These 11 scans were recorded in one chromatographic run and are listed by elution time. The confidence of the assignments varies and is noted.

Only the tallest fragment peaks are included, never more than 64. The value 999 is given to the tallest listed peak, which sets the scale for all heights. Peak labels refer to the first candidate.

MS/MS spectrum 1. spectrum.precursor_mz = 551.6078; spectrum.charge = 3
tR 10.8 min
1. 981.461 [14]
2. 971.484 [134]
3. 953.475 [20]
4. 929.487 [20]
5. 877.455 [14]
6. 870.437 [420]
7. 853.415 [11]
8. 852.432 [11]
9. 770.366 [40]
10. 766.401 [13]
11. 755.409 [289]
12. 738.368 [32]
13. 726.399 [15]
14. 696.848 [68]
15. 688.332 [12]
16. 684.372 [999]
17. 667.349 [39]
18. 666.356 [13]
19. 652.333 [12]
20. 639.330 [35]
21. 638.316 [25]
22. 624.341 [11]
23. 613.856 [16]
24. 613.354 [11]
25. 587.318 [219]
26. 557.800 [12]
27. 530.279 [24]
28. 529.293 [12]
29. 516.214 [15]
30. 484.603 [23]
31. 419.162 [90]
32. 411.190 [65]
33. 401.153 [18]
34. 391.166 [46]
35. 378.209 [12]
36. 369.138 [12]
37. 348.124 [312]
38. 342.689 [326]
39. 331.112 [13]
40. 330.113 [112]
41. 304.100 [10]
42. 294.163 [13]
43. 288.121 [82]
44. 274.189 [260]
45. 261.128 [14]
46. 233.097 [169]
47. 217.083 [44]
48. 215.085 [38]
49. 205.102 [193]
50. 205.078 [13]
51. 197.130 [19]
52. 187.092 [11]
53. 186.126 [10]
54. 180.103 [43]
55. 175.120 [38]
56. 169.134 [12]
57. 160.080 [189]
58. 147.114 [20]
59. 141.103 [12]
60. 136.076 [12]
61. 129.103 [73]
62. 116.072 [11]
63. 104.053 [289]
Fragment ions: immonium M (104.053), y1-H2O (129.103), immonium Y (136.076), y1 (147.114), b2-CH4SO (197.130), b2 (261.128), y8^2 (529.293), p-CH4SO^3 (530.279), y9^2 (557.800), y5 (638.316), y10^2 (639.330), y11-NH3^2 (688.332), y11^2 (696.848), y12-CH4SO^2 (738.368), y6 (766.401), y12^2 (770.366), y7 (929.487)
ID: LM[Oxidation]DYGKYKYEQAK
Est. probability: 90%
Matched intensity: 14%; Bonds covered: 9 of 12; Precursor neutral mass: 1651.802 Da; Order not shown by the fragments: Y9-A12
Probably mixed in: MTDAPPTDVR, charge 2, m/z 551.77; its peaks: y1 (175.120), b2 (233.097), y2 (274.189), b3 (348.124), b4 (419.162), b5 (516.214), y5 (587.318), y6 (684.372), y7 (755.409), y8 (870.437), y9 (971.484)

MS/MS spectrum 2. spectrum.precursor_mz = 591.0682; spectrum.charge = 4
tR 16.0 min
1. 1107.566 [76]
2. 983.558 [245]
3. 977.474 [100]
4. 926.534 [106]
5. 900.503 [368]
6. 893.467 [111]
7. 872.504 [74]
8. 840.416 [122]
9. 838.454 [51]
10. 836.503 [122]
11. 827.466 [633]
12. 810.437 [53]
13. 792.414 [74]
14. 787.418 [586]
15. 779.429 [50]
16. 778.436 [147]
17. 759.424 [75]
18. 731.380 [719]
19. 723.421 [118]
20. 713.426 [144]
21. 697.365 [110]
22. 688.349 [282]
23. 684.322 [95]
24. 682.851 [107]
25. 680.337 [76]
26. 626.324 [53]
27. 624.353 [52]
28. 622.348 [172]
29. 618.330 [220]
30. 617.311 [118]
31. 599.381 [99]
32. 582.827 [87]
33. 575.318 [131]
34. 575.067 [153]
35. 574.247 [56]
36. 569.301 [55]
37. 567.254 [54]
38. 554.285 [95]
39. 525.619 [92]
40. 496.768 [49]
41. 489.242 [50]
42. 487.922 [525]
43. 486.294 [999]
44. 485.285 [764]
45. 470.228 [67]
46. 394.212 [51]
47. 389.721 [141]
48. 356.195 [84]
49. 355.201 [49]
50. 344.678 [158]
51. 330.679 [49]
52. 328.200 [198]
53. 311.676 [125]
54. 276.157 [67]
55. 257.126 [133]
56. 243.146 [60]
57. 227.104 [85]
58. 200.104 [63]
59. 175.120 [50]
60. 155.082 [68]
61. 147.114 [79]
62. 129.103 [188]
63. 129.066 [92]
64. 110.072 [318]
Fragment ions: immonium H (110.072), y1 (175.120), PE internal (227.104), y4^2 (243.146), y5^2 (311.676), b6^2 (344.678), PEK internal (355.201), y7^2 (389.721), b7^2 (394.212), PEKD internal (470.228), y4 (485.285), y13^3 (487.922), y9^2 (496.768), y14^3 (525.619), y10^2 (554.285), p-CH4SO^4 (575.067), p-CH4SO^4 13C (575.318), b5 (617.311), y11^2 (618.330), y5 (622.348), b6-CH4SO (624.353), b17^3 (626.324), y12^2 (682.851), PEKDVD internal (684.322), b6 (688.349), b7-CH4SO (723.421), y13^2 (731.380), a7 (759.424), y7 (778.436), b7 (787.418), b14^2 (792.414), b8-CH4SO (836.503), a8 (872.504), y8 (893.467), b8 (900.503), y10 (1107.566)
ID: ERIM[Oxidation]AAVLPEKDVDGVHPVNR
Est. probability: 99%
Matched intensity: 61%; Bonds covered: 13 of 20; Precursor neutral mass: 2360.244 Da; Order not shown by the fragments: E1-A5, G15-V16, P18-N20

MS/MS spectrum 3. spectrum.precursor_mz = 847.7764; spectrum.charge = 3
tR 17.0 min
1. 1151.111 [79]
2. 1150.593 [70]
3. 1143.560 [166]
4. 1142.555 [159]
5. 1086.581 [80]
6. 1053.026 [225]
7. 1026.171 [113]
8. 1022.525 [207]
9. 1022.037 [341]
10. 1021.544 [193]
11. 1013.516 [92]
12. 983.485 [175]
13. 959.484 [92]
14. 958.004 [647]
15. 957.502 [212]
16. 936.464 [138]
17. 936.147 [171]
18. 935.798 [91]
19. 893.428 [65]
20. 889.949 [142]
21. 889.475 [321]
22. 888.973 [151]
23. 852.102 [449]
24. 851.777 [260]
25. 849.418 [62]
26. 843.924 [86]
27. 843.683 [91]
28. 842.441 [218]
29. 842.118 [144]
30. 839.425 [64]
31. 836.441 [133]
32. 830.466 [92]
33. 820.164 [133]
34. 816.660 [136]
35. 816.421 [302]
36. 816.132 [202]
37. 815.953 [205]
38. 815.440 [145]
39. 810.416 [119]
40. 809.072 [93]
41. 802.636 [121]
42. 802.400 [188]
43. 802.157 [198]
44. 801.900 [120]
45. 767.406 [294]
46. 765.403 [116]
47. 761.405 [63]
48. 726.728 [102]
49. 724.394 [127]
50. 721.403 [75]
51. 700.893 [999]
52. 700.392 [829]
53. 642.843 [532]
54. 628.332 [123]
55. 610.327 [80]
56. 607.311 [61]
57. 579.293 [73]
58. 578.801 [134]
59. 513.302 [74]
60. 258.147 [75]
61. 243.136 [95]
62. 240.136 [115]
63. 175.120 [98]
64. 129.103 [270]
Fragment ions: y1 (175.120), b2 (243.136), b5-H2O (610.327), b5 (628.332), y12^2 (700.392), y12^2 13C (700.893), b6 (765.403), y14^2 (815.440), y15^2 (888.973), y15^2 13C (889.475), y16^2 (957.502), b16-NH3^2 (983.485), b8 (1013.516), y17^2 (1021.544), y17^2 13C (1022.037), b9 (1142.555), b9 13C (1143.560)
ID: LEEKQHFTEPPPRYTEATLVR
Est. probability: 90%
Matched intensity: 36%; Bonds covered: 8 of 20; Precursor neutral mass: 2540.307 Da; Order not shown by the fragments: L1-E2, E3-K4, P10-V20

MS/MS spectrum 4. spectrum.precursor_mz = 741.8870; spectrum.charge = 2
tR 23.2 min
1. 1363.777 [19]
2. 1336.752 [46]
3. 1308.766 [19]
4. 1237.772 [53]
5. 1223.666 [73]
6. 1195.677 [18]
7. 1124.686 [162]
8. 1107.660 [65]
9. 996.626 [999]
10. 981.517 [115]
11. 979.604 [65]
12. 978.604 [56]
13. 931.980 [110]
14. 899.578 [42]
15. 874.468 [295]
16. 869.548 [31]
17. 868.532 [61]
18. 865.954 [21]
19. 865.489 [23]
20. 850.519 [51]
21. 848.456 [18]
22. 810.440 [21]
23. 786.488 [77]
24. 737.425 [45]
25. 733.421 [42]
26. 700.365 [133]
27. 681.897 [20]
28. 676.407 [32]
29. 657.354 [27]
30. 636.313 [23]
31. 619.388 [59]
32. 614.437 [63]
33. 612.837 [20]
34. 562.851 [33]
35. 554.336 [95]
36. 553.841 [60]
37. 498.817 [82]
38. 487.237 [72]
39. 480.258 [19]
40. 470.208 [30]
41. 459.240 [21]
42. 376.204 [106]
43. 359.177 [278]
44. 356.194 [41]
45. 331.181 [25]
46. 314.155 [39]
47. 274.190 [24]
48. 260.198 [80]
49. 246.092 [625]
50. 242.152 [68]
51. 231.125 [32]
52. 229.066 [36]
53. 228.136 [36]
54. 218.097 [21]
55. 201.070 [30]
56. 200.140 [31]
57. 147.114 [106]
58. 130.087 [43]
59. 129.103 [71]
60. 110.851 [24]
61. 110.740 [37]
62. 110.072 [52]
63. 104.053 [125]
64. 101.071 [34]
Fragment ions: immonium H (110.072), y1-H2O (129.103), y1-NH3 (130.087), y1 (147.114), b6^2 (356.194), y6 (657.354)
ID: VIHFDVDPAEVNK
Est. probability: 65%
Precursor neutral mass: 1481.759 Da
Probably mixed in: MNIQPLGDRVVIK, charge 2, m/z 741.93; its peaks: b2 (246.092), y2 (260.198), b3 (359.177), b4 (487.237), y5 (614.437), y7 (786.488), y9 (996.626)

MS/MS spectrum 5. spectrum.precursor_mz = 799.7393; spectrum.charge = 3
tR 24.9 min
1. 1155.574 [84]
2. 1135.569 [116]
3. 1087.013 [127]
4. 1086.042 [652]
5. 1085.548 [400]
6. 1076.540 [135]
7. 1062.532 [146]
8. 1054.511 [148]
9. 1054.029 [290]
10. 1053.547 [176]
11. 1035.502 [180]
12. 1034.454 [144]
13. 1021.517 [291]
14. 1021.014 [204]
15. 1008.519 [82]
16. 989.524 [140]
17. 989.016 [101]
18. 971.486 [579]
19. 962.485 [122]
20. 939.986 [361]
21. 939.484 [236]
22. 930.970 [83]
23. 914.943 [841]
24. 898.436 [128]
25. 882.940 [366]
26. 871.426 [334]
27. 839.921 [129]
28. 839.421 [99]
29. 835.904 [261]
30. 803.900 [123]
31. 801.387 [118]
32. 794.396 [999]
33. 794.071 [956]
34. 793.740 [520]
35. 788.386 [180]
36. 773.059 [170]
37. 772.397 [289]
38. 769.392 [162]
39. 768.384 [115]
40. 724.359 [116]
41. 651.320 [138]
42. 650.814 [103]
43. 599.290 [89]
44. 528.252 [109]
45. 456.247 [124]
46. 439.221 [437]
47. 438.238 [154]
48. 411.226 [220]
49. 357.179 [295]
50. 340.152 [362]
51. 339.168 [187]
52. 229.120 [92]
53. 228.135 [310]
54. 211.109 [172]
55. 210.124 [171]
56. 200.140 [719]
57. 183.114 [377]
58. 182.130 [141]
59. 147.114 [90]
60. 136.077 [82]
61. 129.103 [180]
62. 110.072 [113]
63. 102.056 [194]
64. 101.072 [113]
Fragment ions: a1 (101.072), immonium E (102.056), immonium H (110.072), y1-H2O (129.103), y1 (147.114), a2 (200.140), b2-H2O (210.124), b2-NH3 (211.109), b2 (228.135), VE internal (229.120), b3-H2O (339.168), b3-NH3 (340.152), b3 (357.179), b4-H2O (438.238), b4-NH3 (439.221), b4 (456.247), y4 (528.252), y5 (599.290), y11^2 (650.814), y11^2 13C (651.320), y7 (769.392), p-H2O^3 (793.740), p-NH3^3 (794.071), y15^2 (835.904), y16-CH4SO^2 (839.421), y16-CH4SO^2 13C (839.921), y16^2 (871.426), y17-CH4SO^2 (882.940), y8 (898.436), y17^2 (914.943), y18-CH4SO^2 (939.484), y18-CH4SO^2 13C (939.986), y18-H2O^2 (962.485), y18^2 (971.486), y19-CH4SO^2 (989.016), y19-CH4SO^2 13C (989.524), y19^2 (1021.014), y19^2 13C (1021.517), y9 (1035.502), y20-CH4SO^2 (1053.547), y20-H2O^2 (1076.540), y20^2 (1085.548), y20^2 13C (1086.042)
ID: QVEVLSAAGLEHQHEGLASM[Oxidation]FK
Est. probability: 99%
Matched intensity: 74%; Bonds covered: 13 of 21; Precursor neutral mass: 2396.196 Da; Order not shown by the fragments: Q1-V2, A8-E11, H12-Q13, G16-L17, S19-F21

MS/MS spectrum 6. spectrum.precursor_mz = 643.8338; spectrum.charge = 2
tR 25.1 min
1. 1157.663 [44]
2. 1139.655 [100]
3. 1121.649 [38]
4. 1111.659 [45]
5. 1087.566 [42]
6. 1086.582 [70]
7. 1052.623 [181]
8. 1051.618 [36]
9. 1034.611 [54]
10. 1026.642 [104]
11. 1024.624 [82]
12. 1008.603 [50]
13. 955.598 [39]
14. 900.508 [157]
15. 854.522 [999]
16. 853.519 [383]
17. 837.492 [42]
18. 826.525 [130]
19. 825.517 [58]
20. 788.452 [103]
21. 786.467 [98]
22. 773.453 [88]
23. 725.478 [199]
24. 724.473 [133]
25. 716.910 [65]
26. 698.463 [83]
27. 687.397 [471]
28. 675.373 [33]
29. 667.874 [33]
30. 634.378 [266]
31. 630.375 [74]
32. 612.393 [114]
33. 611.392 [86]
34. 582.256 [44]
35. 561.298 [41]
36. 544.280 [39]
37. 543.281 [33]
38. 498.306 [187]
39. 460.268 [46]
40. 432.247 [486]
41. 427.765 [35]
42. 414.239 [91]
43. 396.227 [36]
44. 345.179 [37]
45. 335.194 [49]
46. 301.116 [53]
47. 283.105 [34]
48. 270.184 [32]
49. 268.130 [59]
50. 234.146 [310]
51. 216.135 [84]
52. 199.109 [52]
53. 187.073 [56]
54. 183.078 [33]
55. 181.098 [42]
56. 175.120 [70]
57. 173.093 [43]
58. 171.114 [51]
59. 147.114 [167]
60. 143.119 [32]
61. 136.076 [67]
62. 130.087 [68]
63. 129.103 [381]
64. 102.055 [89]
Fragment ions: a1 (102.055), a2 (173.093), y1 (175.120), b2-H2O (183.078), y3 (460.268), b6-H2O (582.256), y5 (630.375), y6 (687.397), y7 (786.467), y8 (900.508), y10 (1086.582)
ID: EAGENVGGLWVR
Est. probability: 99%
Matched intensity: 16%; Bonds covered: 7 of 11; Precursor neutral mass: 1285.653 Da; Order not shown by the fragments: E1-A2, G3-E4, G8-L9, W10-V11
Probably mixed in: RLIDILEPTSK, charge 2, m/z 642.88; its peaks: y1 (147.114), y2 (234.146), y3 (335.194), y4 (432.247), b4 (498.306), b5 (611.392), b6 (724.473), b7 (853.519), b9 (1051.618)

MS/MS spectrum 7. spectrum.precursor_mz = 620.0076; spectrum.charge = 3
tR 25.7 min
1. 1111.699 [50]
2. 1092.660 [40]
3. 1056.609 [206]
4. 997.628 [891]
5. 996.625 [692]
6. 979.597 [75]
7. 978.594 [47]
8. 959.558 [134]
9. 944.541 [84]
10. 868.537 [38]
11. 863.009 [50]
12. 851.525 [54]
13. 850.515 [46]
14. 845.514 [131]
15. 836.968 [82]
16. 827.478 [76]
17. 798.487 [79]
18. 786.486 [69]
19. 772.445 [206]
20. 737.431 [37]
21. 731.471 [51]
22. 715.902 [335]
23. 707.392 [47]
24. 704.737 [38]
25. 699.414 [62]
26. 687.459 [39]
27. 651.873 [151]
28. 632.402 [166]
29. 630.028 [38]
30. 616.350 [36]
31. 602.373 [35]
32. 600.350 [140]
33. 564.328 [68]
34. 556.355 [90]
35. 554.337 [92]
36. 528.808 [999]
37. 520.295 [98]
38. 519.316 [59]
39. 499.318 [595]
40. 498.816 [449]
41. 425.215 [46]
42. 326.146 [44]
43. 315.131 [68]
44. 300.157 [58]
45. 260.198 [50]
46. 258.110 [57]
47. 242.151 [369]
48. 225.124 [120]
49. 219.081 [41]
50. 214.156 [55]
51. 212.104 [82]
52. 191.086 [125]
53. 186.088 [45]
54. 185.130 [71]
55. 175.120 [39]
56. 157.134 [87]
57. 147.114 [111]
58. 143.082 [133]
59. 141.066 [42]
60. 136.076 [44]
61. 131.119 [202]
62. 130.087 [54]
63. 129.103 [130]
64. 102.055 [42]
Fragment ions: immonium E (102.055), y1 (175.120), b3 (186.088), b4 (315.131), y10^2 (616.350), y11^2 (651.873), y12-NH3^2 (707.392), y12^2 (715.902), y13^2 (772.445), y14^2 (836.968)
ID: GGAEIQAQMLRDALKTR
Est. probability: 90%
Matched intensity: 12%; Bonds covered: 6 of 16; Precursor neutral mass: 1857.001 Da; Order not shown by the fragments: G1-A3, Q8-T16
Probably mixed in: LAPNNVLTSALK, charge 2, m/z 620.87; its peaks: y1 (147.114), b2 (185.130), y2 (260.198), y5 (519.316), y6 (632.402), y7 (731.471), y8 (845.514), y9 (959.558), y10 (1056.609)

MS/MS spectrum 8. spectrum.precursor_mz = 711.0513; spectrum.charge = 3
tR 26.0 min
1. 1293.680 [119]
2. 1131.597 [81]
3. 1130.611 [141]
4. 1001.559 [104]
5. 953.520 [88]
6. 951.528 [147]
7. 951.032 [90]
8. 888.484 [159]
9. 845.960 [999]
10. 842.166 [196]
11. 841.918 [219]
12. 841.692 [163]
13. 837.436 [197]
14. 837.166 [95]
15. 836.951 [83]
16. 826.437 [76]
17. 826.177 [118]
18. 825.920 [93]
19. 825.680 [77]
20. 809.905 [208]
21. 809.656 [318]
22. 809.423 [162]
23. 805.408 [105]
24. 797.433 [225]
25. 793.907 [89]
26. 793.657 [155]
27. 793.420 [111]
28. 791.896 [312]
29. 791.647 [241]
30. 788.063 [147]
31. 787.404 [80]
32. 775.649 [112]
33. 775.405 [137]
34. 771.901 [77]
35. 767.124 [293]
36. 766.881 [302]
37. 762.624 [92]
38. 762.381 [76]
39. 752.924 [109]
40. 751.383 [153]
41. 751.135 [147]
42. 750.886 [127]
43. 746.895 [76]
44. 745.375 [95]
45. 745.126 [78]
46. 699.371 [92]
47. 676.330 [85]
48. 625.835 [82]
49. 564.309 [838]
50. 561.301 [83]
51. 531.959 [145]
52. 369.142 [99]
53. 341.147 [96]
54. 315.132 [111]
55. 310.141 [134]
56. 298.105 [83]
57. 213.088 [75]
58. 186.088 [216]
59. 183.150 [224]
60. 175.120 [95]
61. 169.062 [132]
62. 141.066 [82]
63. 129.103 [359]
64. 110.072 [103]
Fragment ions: immonium H (110.072), y1 (175.120), b2-H2O (213.088), b3-H2O (310.141), y11^2 (625.835), y12^2 (699.371), y14^2 (797.433), y15-H2O^2 (836.951), y15^2 (845.960), y17^2 (951.032), y17^2 13C (951.528), y18^2 (1001.559)
ID: ETPIPPVFPEHVIDASARR
Est. probability: 90%
Matched intensity: 21%; Bonds covered: 7 of 18; Precursor neutral mass: 2130.132 Da; Order not shown by the fragments: P3-I4, P6-V7, P9-R18
Probably mixed in: KYEILVDSIEGR, charge 2, m/z 711.39; its peaks: y5 (561.301), y6 (676.330), y8 (888.484), y10 (1130.611), y11 (1293.680)

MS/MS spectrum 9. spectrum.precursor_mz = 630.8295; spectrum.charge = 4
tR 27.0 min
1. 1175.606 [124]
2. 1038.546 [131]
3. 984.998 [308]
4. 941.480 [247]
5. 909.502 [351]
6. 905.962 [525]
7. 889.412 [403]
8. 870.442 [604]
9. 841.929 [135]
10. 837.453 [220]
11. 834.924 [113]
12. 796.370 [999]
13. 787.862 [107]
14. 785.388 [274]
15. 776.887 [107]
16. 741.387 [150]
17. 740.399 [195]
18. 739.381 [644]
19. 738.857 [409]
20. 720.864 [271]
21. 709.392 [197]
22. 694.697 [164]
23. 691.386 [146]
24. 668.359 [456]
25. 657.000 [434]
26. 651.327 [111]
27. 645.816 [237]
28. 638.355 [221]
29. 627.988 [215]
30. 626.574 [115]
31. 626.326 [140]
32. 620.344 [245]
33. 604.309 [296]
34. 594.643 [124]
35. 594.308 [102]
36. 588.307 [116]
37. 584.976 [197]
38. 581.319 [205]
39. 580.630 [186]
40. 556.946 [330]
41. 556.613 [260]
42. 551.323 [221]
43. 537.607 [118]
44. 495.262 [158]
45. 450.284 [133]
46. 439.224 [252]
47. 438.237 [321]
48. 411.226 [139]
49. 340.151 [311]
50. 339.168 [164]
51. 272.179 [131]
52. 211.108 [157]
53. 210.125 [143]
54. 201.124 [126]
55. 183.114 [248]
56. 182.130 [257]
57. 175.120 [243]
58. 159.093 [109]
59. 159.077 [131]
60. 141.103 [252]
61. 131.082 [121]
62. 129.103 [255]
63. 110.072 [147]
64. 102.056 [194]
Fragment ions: immonium E (102.056), immonium H (110.072), SA-CO internal (131.082), SA internal (159.077), y1 (175.120), a2 (183.114), LS internal (201.124), b2 (211.108), b3 (340.151), a4 (411.226), b4 (439.224), y3 (450.284), b16^3 (556.946), y15^3 (580.630), y4 (581.319), y10^2 (588.307), b17^3 (594.643), y16^3 (604.309), p-H2O^4 (626.326), p-NH3^4 (626.574), y17^3 (627.988), y5-NH3 (651.327), y18^3 (657.000), y5 (668.359), y19^3 (694.697), y12^2 (720.864), y13^2 (785.388), y14^2 (841.929), y15^2 (870.442), y16^2 (905.962), y8 (909.502), y17^2 (941.480), y18^2 (984.998), y9 (1038.546), y10 (1175.606)
ID: [Gln->pyro-Glu]-QVEVLSAAGLEHQHEGLASMFKR
Est. probability: 99%
Matched intensity: 53%; Bonds covered: 19 of 22; Precursor neutral mass: 2519.289 Da; Order not shown by the fragments: Q1-V2, H12-Q13, F21-K22

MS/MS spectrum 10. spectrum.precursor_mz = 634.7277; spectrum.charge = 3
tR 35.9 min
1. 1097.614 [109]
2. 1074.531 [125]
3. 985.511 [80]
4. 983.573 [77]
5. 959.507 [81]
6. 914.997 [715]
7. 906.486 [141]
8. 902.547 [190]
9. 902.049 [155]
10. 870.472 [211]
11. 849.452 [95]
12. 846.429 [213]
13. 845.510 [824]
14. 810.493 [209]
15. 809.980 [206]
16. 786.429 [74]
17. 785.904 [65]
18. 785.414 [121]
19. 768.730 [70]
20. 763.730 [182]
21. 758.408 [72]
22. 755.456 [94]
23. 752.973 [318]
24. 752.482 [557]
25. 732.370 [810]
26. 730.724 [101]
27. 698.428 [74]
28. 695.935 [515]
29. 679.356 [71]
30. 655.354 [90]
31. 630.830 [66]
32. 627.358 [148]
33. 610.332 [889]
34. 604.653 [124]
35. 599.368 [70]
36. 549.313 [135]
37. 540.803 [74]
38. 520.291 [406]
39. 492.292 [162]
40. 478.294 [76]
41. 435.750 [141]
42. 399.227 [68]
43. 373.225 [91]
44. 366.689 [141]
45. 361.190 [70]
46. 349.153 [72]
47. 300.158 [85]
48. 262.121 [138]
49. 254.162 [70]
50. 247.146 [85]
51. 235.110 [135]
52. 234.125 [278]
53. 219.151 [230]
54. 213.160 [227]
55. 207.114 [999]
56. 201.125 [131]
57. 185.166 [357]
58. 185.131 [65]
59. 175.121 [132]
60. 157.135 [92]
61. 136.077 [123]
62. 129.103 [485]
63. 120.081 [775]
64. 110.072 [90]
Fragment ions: y1 (175.121), a2 (185.166), b2 (213.160), LAD internal (300.158), b4 (399.227), y12^2 (695.935), y13^2 (752.482), y14^2 (809.980), y15^2 (845.510), y16^2 (902.049), y16^2 13C (902.547)
ID: VLADLPPREVLLAQVLR
Est. probability: 90%
Matched intensity: 24%; Bonds covered: 6 of 16; Precursor neutral mass: 1901.161 Da; Order not shown by the fragments: P6-L16
Probably mixed in: SFNFVDPRPYIKDINPDFPTR, charge 4, m/z 635.33; its peaks: b2 (235.110), b3 (349.153), y3 (373.225), y4 (520.291), y6 (732.370), y8 (959.507), y9 (1074.531)

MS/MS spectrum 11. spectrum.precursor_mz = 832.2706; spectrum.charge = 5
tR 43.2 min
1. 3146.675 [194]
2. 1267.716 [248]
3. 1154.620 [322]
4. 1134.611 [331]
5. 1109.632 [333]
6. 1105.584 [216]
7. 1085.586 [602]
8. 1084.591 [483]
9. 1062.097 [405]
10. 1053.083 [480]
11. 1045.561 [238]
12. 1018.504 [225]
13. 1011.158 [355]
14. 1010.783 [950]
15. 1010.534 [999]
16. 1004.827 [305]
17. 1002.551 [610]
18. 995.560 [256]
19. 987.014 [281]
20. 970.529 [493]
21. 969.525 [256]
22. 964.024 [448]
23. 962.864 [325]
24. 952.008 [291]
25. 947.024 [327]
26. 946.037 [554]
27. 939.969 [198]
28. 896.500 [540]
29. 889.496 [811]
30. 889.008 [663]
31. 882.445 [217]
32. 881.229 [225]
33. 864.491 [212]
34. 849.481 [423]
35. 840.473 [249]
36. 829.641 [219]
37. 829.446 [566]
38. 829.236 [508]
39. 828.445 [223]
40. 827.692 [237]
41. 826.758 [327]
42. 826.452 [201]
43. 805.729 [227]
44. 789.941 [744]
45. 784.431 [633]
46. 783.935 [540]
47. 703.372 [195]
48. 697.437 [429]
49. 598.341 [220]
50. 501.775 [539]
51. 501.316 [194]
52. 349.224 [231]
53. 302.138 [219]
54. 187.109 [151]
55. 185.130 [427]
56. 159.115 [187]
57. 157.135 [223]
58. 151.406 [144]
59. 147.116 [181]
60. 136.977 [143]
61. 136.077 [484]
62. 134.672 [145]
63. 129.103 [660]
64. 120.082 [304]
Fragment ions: immonium F (120.082), immonium Y (136.077), a2 (157.135), b2 (185.130), y7^2 (349.224), y5 (501.316), y7 (697.437), b15^2 (783.935), b15^2 13C (784.431), y14^2 (789.941), y23^3 (864.491), b17^2 (889.008), y16^2 (896.500), y17^2 (946.037), b18^2 (970.529), y18^2 (995.560), y19^2 (1053.083), b20^2 (1084.591), y20^2 (1109.632), b12 (1267.716)
ID: IAVLDRTKEPGSLGEPLYLDVVNVFYGRETKPVIVGGR
Est. probability: 90%
Matched intensity: 36%; Bonds covered: 12 of 37; Precursor neutral mass: 4156.317 Da; Order not shown by the fragments: I1-A2, V3-S12, L13-E15, P16-L17, N23-V24, F25-K31, P32-V33, I34-R38

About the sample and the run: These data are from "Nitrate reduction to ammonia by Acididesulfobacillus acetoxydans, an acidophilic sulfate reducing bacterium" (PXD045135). The biological material was derived from Acididesulfobacillus acetoxydans. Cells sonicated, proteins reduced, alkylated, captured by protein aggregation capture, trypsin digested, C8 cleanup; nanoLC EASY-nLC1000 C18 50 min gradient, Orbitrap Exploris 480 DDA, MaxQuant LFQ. Sample conditions: strain: DSM 29876; material: cells; medium: anoxic basal medium with glycerol and yeast extract; time: mid-exponential phase; treatment: sulfate as electron acceptor (20 mM sulfate). For digestion, trypsin was used. Instrument = Orbitrap Exploris 480; fragmentation = HCD.